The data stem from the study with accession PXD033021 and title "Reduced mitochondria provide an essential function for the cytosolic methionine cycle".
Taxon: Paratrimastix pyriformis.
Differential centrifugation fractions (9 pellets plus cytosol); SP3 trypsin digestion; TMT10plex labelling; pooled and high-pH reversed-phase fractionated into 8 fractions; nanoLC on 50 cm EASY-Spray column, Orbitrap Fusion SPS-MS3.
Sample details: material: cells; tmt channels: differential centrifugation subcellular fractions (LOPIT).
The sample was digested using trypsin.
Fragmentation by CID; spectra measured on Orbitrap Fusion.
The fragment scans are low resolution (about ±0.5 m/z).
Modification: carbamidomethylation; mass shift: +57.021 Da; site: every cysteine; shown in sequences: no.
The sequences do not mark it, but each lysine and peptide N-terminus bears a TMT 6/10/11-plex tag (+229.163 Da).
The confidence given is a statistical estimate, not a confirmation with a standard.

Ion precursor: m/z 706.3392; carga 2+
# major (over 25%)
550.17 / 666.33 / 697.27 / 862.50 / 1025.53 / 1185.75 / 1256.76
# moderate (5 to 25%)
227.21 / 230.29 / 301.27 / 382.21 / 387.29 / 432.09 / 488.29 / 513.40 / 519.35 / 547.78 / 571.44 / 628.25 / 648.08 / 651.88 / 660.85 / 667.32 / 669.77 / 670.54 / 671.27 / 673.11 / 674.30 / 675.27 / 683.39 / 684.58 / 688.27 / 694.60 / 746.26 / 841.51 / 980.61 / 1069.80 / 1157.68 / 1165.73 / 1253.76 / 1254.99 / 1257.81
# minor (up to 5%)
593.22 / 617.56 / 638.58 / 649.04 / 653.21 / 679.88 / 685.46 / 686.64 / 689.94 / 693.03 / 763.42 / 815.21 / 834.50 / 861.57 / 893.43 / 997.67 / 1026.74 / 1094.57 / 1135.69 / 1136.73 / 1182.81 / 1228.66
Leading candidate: AMSFPVYCAH [99%]
PTMs: only the fixed ones | Elemental formula: C61[13C]4H95N14[15N]O16S2 | Monoisotopic mass: 1410.6627 Da | Bond coverage: 9 of 9 | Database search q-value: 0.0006 | Protein match: Glycerol-3-phosphate acyltransferase 9 (PAPYR_8610, A0ABQ8UEY5) | Cleavage: one end was not made by the enzyme | Order not shown by the fragments: none
Ions assigned: 227.21: y2, 301.27: b1, 387.29: y3, 432.09: b2, 519.35: b3, 550.17: y4, 666.33: b4, 667.32: b4 iso1, 697.27: p-H2O++, 746.26: y6, 763.42: b5, 834.50: a6, 862.50: b6, 893.43: y7, 980.61: y8, 1025.53: b7, 1157.68: a8, 1185.75: b8, 1228.66: a9, 1256.76: b9, 1257.81: b9 iso1